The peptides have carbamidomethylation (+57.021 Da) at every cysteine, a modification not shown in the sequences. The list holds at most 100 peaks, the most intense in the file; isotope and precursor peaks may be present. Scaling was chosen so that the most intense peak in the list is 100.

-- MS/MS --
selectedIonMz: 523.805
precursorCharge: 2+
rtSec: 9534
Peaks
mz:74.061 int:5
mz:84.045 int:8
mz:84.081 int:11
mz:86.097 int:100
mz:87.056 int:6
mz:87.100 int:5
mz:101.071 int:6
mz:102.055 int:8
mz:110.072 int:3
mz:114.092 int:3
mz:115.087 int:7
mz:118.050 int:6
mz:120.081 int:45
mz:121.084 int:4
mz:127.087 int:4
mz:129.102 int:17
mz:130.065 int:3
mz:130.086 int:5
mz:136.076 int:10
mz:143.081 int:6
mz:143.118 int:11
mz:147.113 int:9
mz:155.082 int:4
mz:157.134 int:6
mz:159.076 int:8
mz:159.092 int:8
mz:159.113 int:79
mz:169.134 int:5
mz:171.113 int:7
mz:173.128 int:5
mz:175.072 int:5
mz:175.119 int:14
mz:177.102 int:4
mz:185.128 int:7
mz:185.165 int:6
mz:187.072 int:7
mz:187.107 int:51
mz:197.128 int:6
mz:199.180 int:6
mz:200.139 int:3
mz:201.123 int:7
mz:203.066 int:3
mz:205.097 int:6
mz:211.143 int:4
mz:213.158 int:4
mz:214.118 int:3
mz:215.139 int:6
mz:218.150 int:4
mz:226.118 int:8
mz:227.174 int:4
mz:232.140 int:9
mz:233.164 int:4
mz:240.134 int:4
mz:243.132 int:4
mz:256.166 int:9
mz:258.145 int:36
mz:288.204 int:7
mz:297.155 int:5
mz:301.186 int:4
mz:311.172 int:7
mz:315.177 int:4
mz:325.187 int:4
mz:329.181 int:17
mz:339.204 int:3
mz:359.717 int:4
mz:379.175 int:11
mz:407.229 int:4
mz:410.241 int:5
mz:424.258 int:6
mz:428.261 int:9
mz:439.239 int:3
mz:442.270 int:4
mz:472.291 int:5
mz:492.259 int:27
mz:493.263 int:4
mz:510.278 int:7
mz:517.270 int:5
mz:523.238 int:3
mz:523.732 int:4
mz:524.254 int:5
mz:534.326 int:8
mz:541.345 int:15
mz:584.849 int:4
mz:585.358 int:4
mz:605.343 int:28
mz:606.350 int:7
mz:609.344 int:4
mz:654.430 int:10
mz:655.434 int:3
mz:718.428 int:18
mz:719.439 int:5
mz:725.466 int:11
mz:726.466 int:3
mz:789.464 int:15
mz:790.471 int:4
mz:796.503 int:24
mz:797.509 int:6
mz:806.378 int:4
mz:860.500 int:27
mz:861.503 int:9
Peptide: SVAALLLM(+15.99)GR
ID confidence: 99%
Matched intensity: 64% | Bond coverage: 8 of 9 | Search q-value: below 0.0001 | Precursor neutral mass: 1045.595 Da
Annotation: y1 at 175.119 | y2 at 232.140 | y3 at 379.175 | y4 at 492.259 | y5 at 605.343 | y6 at 718.428 | y6²⁺ at 359.717 | y7 at 789.464 | y8 at 860.500 | b2 at 187.107 | b3 at 258.145 | b4 at 329.181 | b5 at 442.270 | y3-CH4SO at 315.177 | y4-CH4SO at 428.261 | y5-CH4SO at 541.345 | y6-CH4SO at 654.430 | y7-CH4SO at 725.466 | y8-CH4SO at 796.503 | b3-H2O at 240.134 | b4-H2O at 311.172 | b5-H2O at 424.258 | a2 at 159.113 | a4 at 301.186 | int AA-CO at 115.087 | int AA at 143.081 | int VA-CO at 143.118 | int AL-CO at 157.134 | int VA at 171.113 | int AL at 185.128 | int LL-CO at 199.180 | int LL at 227.174 | int AAL at 256.166 | immonium L/I at 86.097 | immonium L/I isotope at 87.100 | y4 isotope at 493.263 | y5 isotope at 606.350 | y6-CH4SO isotope at 655.434 | y7-CH4SO isotope at 726.466 | y7 isotope at 790.471 | y8-CH4SO isotope at 797.509 | y8 isotope at 861.503

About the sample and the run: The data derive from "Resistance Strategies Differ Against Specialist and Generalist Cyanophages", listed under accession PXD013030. Sample conditions: organism: Synechococcus; treatment: uninfected. The peptides come from proteins digested with trypsin. How were the spectra acquired? On Q Exactive, using HCD.